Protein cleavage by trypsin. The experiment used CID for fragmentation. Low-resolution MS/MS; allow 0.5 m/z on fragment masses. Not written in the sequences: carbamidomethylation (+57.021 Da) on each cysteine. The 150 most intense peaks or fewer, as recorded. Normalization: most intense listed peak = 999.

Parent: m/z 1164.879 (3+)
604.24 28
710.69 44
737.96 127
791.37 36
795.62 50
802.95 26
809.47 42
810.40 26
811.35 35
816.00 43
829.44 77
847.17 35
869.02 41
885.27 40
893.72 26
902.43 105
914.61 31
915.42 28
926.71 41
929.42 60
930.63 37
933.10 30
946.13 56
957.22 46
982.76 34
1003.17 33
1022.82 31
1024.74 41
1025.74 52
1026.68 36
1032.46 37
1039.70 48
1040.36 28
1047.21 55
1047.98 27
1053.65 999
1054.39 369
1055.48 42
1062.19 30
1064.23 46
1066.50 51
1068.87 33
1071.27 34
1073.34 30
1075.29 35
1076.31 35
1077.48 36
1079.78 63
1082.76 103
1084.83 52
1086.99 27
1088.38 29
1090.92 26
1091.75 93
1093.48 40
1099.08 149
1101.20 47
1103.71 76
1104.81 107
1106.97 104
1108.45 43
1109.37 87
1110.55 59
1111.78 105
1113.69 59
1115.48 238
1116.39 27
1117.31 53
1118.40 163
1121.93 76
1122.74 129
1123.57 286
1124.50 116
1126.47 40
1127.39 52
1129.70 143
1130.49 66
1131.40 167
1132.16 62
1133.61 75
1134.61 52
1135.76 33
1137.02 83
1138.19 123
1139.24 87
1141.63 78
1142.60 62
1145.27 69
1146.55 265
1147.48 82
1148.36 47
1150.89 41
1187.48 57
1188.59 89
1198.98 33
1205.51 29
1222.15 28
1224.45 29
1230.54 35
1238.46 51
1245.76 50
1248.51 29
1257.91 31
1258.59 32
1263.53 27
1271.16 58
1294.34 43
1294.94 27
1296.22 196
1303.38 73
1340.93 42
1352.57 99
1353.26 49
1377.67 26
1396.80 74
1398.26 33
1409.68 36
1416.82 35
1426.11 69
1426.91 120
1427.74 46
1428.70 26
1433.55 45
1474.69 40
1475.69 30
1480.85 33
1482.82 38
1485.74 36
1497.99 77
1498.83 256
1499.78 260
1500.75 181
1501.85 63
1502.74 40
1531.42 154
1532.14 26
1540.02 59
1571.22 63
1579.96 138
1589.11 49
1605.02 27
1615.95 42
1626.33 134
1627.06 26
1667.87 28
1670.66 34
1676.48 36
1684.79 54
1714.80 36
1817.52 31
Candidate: YGNPPIFITENGIADVDSDPTMTDPLDDWKR
Reliability: confident
Modified residues: none
Formula: C154H230N38O53S
Explained intensity: 20%
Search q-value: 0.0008
Neutral mass: 3491.615 Da
Order taken from the database: Y1-G2, P5-F7, T9-I13, A14-D19, M22-D24, P25-D27, D28-R31
Peak labels:
y4: 604.24
y12²⁺: 737.96
b8: 902.43
y7: 929.42
y28³⁺: 1053.65
y29³⁺: 1091.75
b21²⁺: 1109.37
y23²⁺: 1296.22
y24²⁺: 1352.57
y11: 1377.67
b13: 1416.82
y12: 1474.69
y12 M+1: 1475.69
y27²⁺: 1531.42
y28²⁺: 1579.96